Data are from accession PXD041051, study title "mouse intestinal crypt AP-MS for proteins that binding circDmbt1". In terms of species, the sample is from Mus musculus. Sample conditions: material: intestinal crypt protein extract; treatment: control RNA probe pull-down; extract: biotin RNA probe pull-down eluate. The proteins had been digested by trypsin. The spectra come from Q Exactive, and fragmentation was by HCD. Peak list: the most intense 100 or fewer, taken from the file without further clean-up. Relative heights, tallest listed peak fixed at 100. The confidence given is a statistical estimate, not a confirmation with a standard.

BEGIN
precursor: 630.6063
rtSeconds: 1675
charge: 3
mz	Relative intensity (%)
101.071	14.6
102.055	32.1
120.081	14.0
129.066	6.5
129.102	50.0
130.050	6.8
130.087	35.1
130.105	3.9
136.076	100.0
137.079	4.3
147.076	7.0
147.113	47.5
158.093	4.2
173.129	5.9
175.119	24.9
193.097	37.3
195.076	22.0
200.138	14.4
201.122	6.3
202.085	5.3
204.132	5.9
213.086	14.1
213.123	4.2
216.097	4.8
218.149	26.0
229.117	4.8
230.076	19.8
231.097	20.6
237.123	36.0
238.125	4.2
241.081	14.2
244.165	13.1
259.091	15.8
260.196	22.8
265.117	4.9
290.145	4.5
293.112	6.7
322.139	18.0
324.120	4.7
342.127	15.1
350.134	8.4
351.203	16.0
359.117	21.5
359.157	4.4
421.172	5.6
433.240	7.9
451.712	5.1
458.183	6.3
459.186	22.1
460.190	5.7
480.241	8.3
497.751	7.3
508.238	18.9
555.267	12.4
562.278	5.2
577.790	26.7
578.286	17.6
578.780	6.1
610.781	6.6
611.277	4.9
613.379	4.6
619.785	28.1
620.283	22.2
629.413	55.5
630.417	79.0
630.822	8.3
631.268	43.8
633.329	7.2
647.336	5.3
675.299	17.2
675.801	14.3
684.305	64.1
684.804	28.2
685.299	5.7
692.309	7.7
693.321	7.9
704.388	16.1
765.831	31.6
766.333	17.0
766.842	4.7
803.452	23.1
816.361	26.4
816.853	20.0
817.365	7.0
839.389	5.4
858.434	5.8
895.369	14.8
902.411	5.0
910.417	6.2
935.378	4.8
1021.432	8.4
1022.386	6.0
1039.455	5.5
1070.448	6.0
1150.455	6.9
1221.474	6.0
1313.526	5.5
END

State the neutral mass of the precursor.
Multiplying (m/z − 1.00728) by 3 gives a neutral mass of 1888.797 Da.

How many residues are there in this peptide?
15 residues.

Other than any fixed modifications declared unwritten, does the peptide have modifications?
No reportable modification.

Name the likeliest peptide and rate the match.
1. EETYEEDREFESQAK (very high, 99%)

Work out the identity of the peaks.
147.113,y1
218.149,y2
433.240,y4
562.278,y5
497.751,y8^2
555.267,y9^2
619.785,y10^2
684.305,y11^2
765.831,y12^2
816.361,y13^2
259.091,b2
129.102,y1-H2O
130.087,y1-NH3
200.138,y2-H2O
201.122,y2-NH3
610.781,y10-H2O^2
675.299,y11-H2O^2
241.081,b2-H2O
342.127,b3-H2O
102.055,a1
231.097,a2
216.097,SQ internal
237.123,TY-CO internal
265.117,TY internal
293.112,YE internal
101.071,Imm-Q
120.081,Imm-F
136.076,Imm-Y
130.105,y1-H2O 13C
137.079,Imm-Y 13C
238.125,TY-CO internal 13C
611.277,y10-H2O^2 13C
620.283,y10^2 13C
675.801,y11-H2O^2 13C
684.804,y11^2 13C
766.333,y12^2 13C

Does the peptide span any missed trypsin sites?
Missed cleavage count: 1; located after R8.